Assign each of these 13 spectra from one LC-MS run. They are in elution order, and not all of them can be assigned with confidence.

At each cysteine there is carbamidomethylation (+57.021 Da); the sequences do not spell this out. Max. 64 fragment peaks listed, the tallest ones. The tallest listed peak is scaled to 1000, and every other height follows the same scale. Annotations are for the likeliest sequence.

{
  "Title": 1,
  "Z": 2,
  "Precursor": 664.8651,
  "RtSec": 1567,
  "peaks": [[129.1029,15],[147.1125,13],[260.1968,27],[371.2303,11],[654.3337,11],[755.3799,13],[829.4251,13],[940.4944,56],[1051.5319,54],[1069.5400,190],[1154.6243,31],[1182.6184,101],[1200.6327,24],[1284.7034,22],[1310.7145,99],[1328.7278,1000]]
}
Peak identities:
- 147.1125: y1 +K
- 260.1968: y2 +I
- 654.3337: b6
- 755.3799: b7 +T
- 940.4944: b9 +GK
- 1069.5400: b10 +E
- 1182.6184: b11 +I
- 129.1029: y1-H2O
- 371.2303: y3-H2O
- 1051.5319: b10-H2O
- 1154.6243: a11
- 1328.7278: p
First choice: TGRNPQTGKEIK, high
Molecular formula: C55H97N19O19 | Mass error: -3.9 ppm | Stretches of unproven order: T1-Q6, G8-K9

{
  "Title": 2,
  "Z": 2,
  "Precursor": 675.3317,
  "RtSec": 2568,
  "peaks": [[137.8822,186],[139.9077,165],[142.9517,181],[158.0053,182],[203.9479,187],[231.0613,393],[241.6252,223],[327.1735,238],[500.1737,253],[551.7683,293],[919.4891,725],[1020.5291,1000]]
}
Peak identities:
- 919.4891: y8
- 1020.5291: y9 +T
- 231.0613: b2 +DD
First choice: DDVTGEDLTTRK, high
Molecular formula: C54H92N16O24 | Mass error: +1.3 ppm | Stretches of unproven order: G5-K12

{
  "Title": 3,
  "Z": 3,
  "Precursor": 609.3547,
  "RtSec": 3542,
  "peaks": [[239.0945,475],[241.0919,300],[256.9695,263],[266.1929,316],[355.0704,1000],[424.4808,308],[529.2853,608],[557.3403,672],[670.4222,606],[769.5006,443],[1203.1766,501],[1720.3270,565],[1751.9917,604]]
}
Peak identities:
- 529.2853: y9++
- 557.3403: b5
- 670.4222: b6 +L
- 769.5006: b7 +V
First choice: RVTTVLVPSQLQDKNK, low

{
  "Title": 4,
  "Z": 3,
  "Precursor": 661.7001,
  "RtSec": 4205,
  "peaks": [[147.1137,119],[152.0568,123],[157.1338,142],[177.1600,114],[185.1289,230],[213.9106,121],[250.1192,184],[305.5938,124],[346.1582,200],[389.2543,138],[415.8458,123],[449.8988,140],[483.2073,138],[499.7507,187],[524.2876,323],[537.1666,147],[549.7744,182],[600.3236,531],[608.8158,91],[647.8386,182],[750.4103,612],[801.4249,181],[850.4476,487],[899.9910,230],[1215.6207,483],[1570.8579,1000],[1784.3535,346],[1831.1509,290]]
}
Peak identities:
- 389.2543: y3 +TLR
- 1215.6207: y11
- 750.4103: y14++ +GVK
- 1570.8579: y15 +A
- 850.4476: y16++ +E
- 899.9910: y17++ +V
- 600.3236: y17+++
- 185.1289: b2 +AL
- 157.1338: a2
First choice: ALVEAGVKPCGLGARDTLR, high
Molecular formula: C84H147N27O26S | Mass error: +2.7 ppm | Stretches of unproven order: A1-L2, G6-K8, P9-D16, T17-R19

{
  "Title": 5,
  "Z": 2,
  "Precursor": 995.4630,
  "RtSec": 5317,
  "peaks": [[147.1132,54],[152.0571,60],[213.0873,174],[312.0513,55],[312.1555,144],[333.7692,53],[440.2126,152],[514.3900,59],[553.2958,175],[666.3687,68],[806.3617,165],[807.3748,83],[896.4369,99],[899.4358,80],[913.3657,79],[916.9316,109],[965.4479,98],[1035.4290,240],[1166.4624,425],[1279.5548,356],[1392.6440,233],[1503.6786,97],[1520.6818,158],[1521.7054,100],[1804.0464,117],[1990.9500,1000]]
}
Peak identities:
- 147.1132: y1 +K
- 806.3617: y7
- 1035.4290: y9 +ND
- 1166.4624: y10 +M
- 1279.5548: y11 +L
- 1392.6440: y12 +L
- 1520.6818: y13 +Q
- 1503.6786: y13-NH3
- 312.1555: PDV internal
- 440.2126: PDVQ internal
- 553.2958: PDVQL internal
First choice: SAPDVQLLMNDSQNDQSK, high
Molecular formula: C80H132N24O33S | Mass error: +0.3 ppm | Stretches of unproven order: S1-V5, N10-D11, S12-S17

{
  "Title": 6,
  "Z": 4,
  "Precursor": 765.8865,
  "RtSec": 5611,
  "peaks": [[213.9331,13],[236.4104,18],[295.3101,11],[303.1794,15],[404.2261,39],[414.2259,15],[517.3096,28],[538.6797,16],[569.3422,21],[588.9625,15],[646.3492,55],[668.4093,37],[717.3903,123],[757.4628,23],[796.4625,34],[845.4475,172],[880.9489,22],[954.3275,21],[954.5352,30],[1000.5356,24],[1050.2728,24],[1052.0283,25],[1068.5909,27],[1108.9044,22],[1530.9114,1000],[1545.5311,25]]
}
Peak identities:
- 303.1794: y2 +QR
- 404.2261: y3 +T
- 517.3096: y4 +I
- 646.3492: y5 +E
- 717.3903: y6 +A
- 845.4475: y7 +Q
- 569.3422: b5
- 668.4093: b6 +V
- 796.4625: b7 +Q
- 954.5352: b9 +SA
- 1068.5909: b10 +N
- 414.2259: y7-H2O++
First choice: VRELAVQSANSTNSQSDLDSIQAEITQR, high
Molecular formula: C124H210N40O50 | Mass error: +1.6 ppm | Stretches of unproven order: V1-A5, S8-A9, S11-I21, Q27-R28

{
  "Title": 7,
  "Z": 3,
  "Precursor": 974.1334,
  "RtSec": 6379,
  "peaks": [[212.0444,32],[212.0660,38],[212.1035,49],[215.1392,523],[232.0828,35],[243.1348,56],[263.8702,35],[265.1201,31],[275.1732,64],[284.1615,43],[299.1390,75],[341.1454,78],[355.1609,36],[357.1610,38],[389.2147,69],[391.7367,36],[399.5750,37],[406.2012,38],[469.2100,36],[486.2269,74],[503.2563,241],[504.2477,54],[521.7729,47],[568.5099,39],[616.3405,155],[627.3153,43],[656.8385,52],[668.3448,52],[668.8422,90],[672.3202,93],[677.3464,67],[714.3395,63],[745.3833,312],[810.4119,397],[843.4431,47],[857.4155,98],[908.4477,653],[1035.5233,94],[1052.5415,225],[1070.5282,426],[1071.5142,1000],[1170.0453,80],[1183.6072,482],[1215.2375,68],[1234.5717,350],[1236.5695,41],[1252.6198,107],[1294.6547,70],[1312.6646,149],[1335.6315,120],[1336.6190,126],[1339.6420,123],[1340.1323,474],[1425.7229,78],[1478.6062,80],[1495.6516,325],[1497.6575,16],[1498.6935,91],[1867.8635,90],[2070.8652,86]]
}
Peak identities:
- 275.1732: y2 +QK
- 389.2147: y3 +N
- 503.2563: y4 +N
- 616.3405: y5 +I
- 745.3833: y6 +E
- 908.4477: y7 +Y
- 1071.5142: y8 +Y
- 1234.5717: y9 +Y
- 1335.6315: y10 +T
- 1495.6516: y11 +C
- 1339.6420: y21++
- 243.1348: b2 +EI
- 1052.5415: b9
- 1312.6646: b11 +PY
- 656.8385: b11++
- 1425.7229: b12 +L
- 486.2269: y4-NH3
- 1478.6062: y11-NH3
- 1035.5233: b9-NH3
- 1294.6547: b11-H2O
- 215.1392: a2
- 212.1035: PN internal
- 265.1201: TY internal
- 341.1454: PNE internal
- 406.2012: YEI internal
First choice: EIPNEVRVDPYLCTYYYEINNQK, very high
Molecular formula: C131H194N32O42S | Mass error: +1.2 ppm | Stretches of unproven order: E1-I2, P3-D9, P10-Y11, Q22-K23

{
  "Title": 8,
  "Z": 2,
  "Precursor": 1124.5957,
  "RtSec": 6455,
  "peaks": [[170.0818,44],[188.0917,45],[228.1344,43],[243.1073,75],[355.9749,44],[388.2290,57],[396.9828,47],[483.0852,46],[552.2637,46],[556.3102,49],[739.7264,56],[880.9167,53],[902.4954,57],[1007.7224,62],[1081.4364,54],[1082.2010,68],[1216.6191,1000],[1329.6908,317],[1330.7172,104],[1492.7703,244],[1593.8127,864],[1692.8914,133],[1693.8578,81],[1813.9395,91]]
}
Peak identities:
- 388.2290: y3 +VNR
- 1216.6191: y11
- 1329.6908: y12 +L
- 1492.7703: y13 +Y
- 1593.8127: y14 +T
- 1692.8914: y15 +V
- 556.3102: b5
- 228.1344: IN internal
- 243.1073: NQ internal
First choice: TVINQVTYLPISSEVTDVNR, high
Molecular formula: C98H162N26O34 | Mass error: +1.0 ppm | Stretches of unproven order: T1-Q5, P10-D17, V18-R20

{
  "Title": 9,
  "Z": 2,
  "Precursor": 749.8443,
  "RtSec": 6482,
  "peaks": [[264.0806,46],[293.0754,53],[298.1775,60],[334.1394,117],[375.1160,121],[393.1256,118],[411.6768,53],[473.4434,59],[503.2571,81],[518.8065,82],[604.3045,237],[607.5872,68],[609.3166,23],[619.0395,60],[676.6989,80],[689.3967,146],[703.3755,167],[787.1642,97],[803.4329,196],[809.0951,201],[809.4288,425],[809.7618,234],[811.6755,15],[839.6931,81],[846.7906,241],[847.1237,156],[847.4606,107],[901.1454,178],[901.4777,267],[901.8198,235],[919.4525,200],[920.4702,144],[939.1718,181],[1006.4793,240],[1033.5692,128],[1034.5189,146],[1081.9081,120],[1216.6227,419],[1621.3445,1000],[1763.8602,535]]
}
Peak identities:
- 689.3967: y6
- 803.4329: y7 +N
- 1034.5189: y9 +CA
- 334.1394: b3 +AFD
First choice: AFDMCANPFNALK, high
Molecular formula: C66H99N17O19S2 | Mass error: -0.3 ppm | Stretches of unproven order: A1-D3, C5-A6, P8-K13

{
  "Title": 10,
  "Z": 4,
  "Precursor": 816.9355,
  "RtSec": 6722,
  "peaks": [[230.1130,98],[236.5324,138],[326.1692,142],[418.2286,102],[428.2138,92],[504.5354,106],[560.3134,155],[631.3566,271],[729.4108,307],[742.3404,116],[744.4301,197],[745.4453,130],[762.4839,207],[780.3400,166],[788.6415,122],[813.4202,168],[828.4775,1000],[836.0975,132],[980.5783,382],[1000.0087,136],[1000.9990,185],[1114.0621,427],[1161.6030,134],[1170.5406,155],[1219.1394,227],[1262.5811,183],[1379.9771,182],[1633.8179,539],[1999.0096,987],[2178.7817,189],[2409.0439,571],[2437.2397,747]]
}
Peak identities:
- 418.2286: y4
- 1999.0096: y18
- 1000.0087: y18++
- 1114.0621: y20++ +DI
- 2437.2397: y22 +PI
- 1219.1394: y22++
- 729.4108: b6
- 828.4775: b7 +V
- 1161.6030: y21-H2O++
- 230.1130: TQ internal
- 326.1692: PID internal
First choice: MNRTILVPIDISDSELTQRVISHVEAEAK, low

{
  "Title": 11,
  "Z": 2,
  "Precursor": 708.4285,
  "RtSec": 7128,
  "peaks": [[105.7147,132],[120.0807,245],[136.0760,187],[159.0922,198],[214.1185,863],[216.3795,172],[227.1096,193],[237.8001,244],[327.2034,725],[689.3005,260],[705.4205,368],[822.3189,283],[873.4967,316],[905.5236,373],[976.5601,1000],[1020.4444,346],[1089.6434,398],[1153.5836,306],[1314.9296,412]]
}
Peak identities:
- 705.4205: y7
- 905.5236: y9 +SL
- 976.5601: y10 +A
- 1089.6434: y11 +I
- 214.1185: b2 +VN
- 327.2034: b3 +L
First choice: VNLIASLASLSVTK, high
Molecular formula: C63H114N16O20 | Mass error: +2.1 ppm | Stretches of unproven order: V1-N2, S6-L7, A8-K14

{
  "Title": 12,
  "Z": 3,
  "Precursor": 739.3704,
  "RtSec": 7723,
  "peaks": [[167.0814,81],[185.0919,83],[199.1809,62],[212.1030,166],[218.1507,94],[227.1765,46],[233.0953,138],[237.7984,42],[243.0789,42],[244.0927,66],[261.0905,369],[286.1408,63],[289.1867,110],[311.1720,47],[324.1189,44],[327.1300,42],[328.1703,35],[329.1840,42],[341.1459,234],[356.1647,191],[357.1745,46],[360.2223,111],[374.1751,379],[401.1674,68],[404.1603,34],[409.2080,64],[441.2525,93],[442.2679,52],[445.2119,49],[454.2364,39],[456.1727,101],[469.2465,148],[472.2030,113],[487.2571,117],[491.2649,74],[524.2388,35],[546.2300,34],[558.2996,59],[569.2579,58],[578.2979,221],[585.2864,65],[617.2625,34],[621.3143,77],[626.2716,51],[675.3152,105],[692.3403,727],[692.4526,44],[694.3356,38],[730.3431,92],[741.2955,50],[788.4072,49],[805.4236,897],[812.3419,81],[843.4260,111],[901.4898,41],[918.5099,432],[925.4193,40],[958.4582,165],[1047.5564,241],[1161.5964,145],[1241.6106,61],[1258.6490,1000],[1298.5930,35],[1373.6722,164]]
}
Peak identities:
- 218.1507: y2 +AK
- 289.1867: y3 +A
- 360.2223: y4 +A
- 491.2649: y5 +M
- 578.2979: y6 +S
- 692.3403: y7 +N
- 805.4236: y8 +L
- 918.5099: y9 +L
- 1047.5564: y10 +E
- 1161.5964: y11 +N
- 1258.6490: y12 +P
- 1373.6722: y13 +D
- 261.0905: b2 +EM
- 374.1751: b3 +L
- 487.2571: b4 +I
- 558.2996: b5 +A
- 730.3431: b7 +DG
- 843.4260: b8 +I
- 958.4582: b9 +D
- 1298.5930: b12 +PNE
- 675.3152: y7-NH3
- 788.4072: y8-NH3
- 901.4898: y9-NH3
- 1241.6106: y12-NH3
- 621.3143: y12-NH3++
- 243.0789: b2-H2O
- 356.1647: b3-H2O
- 469.2465: b4-H2O
- 233.0953: a2
- 199.1809: LI-CO internal
- 212.1030: PN internal
- 227.1765: LI internal
- 244.0927: NE internal
- 286.1408: DGI internal
- 327.1300: DPN internal
- 341.1459: PNE internal
- 357.1745: NEL internal
- 401.1674: DGID internal
- 404.1603: NSMA internal
- 456.1727: DPNE internal
First choice: EMLIADGIDPNELLNSMAAAK, very high
Molecular formula: C94H158N24O33S2 | Mass error: +1.3 ppm | Stretches of unproven order: E1-M2, D6-G7, A20-K21

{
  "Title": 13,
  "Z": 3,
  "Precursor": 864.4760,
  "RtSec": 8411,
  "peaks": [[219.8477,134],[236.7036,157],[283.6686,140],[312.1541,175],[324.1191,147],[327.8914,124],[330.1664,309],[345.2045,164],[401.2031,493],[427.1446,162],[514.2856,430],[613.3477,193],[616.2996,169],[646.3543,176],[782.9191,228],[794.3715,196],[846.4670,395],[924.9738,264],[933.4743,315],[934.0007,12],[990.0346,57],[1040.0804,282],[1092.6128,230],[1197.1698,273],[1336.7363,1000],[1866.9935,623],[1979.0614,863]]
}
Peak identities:
- 646.3543: y6
- 846.4670: y8 +SL
- 1092.6128: y10 +FV
- 1336.7363: y12 +PF
- 782.9191: y14++ +NN
- 933.4743: y17++ +STL
- 1979.0614: y18 +I
- 990.0346: y18++
- 330.1664: b3 +DTI
- 401.2031: b4 +A
- 514.2856: b5 +L
- 613.3477: b6 +V
- 924.9738: y17-NH3++
- 312.1541: b3-H2O
First choice: DTIALVISTLNNPFFVSLKDGAQK, high
Molecular formula: C118H191N29O36 | Mass error: +2.1 ppm | Stretches of unproven order: D1-I3, S8-L10, P13-F14, F15-V16, S17-L18, K19-K24

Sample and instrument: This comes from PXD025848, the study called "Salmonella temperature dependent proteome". Source organism: Salmonella enterica subsp. enterica serovar Typhimurium str. 14028S. Peptides were produced with trypsin as the protease. The spectra were recorded on Q Exactive.